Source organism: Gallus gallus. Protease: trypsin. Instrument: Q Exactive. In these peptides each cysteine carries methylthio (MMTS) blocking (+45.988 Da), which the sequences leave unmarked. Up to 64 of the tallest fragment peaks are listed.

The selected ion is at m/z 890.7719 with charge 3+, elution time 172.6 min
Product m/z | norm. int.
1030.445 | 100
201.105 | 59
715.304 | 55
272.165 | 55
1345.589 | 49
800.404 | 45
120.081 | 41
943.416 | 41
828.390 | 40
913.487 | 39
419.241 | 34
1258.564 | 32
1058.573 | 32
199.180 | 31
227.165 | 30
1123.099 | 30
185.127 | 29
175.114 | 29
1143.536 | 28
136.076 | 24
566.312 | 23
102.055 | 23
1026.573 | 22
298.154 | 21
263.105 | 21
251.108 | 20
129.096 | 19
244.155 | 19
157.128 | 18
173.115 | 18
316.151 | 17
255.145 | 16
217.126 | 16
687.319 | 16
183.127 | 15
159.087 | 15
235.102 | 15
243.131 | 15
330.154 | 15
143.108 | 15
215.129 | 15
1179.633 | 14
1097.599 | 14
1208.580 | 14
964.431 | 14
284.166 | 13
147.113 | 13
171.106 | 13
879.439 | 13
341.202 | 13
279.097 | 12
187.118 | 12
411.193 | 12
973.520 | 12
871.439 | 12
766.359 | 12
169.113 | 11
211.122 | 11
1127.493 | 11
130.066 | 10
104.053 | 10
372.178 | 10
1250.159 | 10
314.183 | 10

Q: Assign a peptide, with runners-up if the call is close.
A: LLDSLEELLAEVSDLSDLCFFPR
Assignment confidence: 0.99

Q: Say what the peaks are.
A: 102.055 [immonium E]; 120.081 [immonium F]; 185.127 [internal LA]; 199.180 [a2]; 255.145 [y2-17]; 316.151 [internal LDS]; 372.178 [internal LEE]; 419.241 [y3]; 566.312 [y4]; 715.304 [y5]; 800.404 [b7]; 828.390 [y6]; 913.487 [b8]; 943.416 [y7]; 1026.573 [b9]; 1030.445 [y8]; 1097.599 [b10]; 1143.536 [y9]; 1258.564 [y10]; 1345.589 [y11]